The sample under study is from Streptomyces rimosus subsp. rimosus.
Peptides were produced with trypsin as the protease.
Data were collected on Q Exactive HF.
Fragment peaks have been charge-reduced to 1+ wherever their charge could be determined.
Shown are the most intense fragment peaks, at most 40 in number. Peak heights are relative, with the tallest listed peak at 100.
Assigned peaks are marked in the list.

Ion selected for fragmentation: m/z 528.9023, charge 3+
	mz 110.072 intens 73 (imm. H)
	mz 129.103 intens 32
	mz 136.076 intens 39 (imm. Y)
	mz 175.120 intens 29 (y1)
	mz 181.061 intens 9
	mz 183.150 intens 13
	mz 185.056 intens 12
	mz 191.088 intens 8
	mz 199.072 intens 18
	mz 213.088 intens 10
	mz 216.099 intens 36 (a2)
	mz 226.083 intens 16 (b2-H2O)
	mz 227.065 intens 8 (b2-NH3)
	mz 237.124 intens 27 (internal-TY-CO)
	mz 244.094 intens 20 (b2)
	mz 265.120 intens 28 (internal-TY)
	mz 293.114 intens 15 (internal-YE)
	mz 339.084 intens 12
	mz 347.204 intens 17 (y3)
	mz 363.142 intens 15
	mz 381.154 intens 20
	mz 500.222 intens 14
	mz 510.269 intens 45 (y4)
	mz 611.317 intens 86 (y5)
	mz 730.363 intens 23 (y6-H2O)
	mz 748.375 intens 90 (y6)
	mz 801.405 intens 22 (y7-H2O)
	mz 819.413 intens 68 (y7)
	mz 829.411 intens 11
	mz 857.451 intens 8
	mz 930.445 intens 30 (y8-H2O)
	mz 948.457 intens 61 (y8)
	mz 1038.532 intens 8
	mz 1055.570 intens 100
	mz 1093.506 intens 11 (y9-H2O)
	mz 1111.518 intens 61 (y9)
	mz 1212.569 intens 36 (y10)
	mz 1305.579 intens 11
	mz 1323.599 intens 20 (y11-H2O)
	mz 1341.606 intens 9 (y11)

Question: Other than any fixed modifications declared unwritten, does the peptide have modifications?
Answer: No modification to report.

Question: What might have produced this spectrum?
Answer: NEETYEAHTYATR
Confidence in the match: 0.99
Close rivals: none

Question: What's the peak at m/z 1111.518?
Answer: m/z 1111.518: y9, the last 9 residues (YEAHTYATR), charge 1+.

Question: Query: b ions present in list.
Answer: b2.

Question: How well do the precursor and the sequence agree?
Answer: Calc. m/z 528.9023, error -0.1 ppm.